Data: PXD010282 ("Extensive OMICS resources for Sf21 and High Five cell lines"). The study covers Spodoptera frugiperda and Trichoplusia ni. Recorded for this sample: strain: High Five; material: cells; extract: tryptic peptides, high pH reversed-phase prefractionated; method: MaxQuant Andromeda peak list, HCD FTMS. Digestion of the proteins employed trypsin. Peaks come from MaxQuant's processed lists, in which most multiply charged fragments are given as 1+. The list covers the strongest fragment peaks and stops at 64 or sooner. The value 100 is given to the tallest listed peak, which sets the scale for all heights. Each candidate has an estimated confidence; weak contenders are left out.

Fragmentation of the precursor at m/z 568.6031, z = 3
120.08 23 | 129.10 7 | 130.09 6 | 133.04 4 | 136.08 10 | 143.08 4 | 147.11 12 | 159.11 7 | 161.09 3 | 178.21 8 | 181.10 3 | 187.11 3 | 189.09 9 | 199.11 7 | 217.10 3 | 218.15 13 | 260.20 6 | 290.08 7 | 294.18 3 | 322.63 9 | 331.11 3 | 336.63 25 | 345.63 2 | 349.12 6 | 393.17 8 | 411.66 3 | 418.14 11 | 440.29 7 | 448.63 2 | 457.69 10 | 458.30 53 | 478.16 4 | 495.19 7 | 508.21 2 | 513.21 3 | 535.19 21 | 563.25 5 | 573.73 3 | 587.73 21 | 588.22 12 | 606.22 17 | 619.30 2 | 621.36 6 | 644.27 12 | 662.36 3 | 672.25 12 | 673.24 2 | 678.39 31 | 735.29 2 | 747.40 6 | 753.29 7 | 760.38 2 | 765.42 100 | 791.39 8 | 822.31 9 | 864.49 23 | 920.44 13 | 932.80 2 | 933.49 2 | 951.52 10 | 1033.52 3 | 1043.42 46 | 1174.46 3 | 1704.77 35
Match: STC[+57.0215]EQFSVSGYPTLK
Chance of being right: 0.99
Mods: carbamidomethylation on C3; Intensity explained: 56%; Measured neutral mass: 1702.787 Da; Residues the ladder does not order: S1-T2, P12-T13
Peak labels:
- 120.08: Imm-F
- 129.10: y1-H2O
- 130.09: y1-NH3
- 133.04: Imm-C(cam)
- 136.08: Imm-Y
- 147.11: y1
- 159.11: internal SV-CO
- 161.09: a2
- 181.10: internal PT-H2O
- 187.11: internal SV
- 189.09: b2
- 199.11: internal PT
- 260.20: y2
- 290.08: internal C[+57.0215]E
- 331.11: b3-H2O
- 349.12: b3
- 418.14: internal C[+57.0215]EQ
- 440.29: y4-H2O
- 458.30: y4
- 478.16: b4
- 606.22: b5
- 621.36: y5
- 678.39: y6
- 735.29: b6-H2O
- 747.40: y7-H2O
- 753.29: b6
- 765.42: y7
- 822.31: b7-H2O
- 864.49: y8
- 951.52: y9